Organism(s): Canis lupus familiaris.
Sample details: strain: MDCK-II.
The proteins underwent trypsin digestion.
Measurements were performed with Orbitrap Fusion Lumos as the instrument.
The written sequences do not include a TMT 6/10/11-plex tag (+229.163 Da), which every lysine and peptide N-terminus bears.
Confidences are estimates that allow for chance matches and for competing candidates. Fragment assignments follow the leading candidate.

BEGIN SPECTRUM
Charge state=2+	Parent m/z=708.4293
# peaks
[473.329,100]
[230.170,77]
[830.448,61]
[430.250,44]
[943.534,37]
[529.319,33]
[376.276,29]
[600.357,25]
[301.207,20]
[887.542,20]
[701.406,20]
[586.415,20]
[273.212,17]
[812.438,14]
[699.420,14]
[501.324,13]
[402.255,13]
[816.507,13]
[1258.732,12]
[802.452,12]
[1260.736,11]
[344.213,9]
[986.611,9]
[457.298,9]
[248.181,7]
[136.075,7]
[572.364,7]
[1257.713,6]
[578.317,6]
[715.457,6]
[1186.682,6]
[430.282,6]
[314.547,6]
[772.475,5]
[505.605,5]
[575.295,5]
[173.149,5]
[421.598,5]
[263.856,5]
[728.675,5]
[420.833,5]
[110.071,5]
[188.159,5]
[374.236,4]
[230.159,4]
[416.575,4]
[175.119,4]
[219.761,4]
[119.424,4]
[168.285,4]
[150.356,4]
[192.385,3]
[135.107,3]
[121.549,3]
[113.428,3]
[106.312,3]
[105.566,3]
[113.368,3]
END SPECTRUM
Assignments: cleaved tag = 230.170, a1 = 273.212, b1 = 301.207, y1 = 376.276, a2 = 402.255, b2 = 430.250, y2 = 473.329, a3 = 501.324, b3 = 529.319, a4 = 572.364, y3 = 586.415, b4 = 600.357, p-H2O(2+) = 699.420, b5 = 701.406, y4 = 715.457, a6 = 802.452, b6-H2O = 812.438, y5 = 816.507, b6 = 830.448, y6 = 887.542, b7 = 943.534, y7 = 986.611
Proposed peptide: AEVATELPK, firm
Elemental formula: C58[13C]8H112N12[15N]2O19
Error: +0.2 ppm
Bond coverage: 8 of 8
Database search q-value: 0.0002
Order not shown by the fragments: none